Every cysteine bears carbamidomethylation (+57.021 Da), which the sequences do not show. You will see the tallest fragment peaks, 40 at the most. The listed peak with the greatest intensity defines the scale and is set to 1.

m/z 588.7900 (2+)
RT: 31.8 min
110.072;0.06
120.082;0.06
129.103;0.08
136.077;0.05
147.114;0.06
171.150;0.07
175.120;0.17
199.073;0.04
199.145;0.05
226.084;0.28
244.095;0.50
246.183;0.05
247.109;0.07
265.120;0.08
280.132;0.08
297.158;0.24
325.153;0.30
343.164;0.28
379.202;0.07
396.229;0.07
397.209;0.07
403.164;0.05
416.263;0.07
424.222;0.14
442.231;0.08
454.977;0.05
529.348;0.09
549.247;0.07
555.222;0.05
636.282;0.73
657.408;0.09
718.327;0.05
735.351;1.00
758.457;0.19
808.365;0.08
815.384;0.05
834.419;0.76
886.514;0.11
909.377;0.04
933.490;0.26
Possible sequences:
#1 ENVVVSNMER (confidence 0.99)
Theoretical neutral mass: 1175.5605 Da
Mass error: +4.2 ppm
Cleavages seen: 6 of 9
Source protein: tRNA wybutosine-synthesizing protein 2 homolog (TRMT12, Q53H54)
Position in protein: 3-12
Peak assignments: 171.150 internal VV-28; 175.120 y1; 199.145 internal VV; 226.084 b2-18; 244.095 b2; 325.153 b3-18; 343.164 b3; 424.222 b4-18; 442.231 b4; 549.247 y4; 636.282 y5; 718.327 y6-17; 735.351 y6; 834.419 y7; 933.490 y8

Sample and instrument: The sample analysed here came from Homo sapiens. Proteolysis: trypsin. The method of fragmentation was HCD.